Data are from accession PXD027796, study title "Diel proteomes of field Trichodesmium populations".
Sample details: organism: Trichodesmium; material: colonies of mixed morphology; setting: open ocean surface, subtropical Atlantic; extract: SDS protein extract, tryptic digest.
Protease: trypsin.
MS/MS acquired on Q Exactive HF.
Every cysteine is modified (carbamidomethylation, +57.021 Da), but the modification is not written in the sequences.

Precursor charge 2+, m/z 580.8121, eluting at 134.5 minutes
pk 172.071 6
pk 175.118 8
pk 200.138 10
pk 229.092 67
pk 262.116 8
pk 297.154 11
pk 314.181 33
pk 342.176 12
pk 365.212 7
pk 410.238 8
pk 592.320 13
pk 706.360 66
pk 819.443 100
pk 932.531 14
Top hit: GGNILNFNVGR (prob. 0.99)
Modified residues: none
Chemical formula: C50H81N17O15
Error: -0.1 ppm
Share of listed intensity explained: 90%
Bonds covered: 5 of 10
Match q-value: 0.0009
Neutral mass: 1159.610 Da
Order taken from the database: G1-N3, F7-G10
Labelled peaks:
175.12	y1 +R
592.32	y5
706.36	y6 +N
819.44	y7 +L
932.53	y8 +I
229.09	b3 +GGN
342.18	b4 +I
314.18	y3-NH3
172.07	internal GN
262.12	internal NF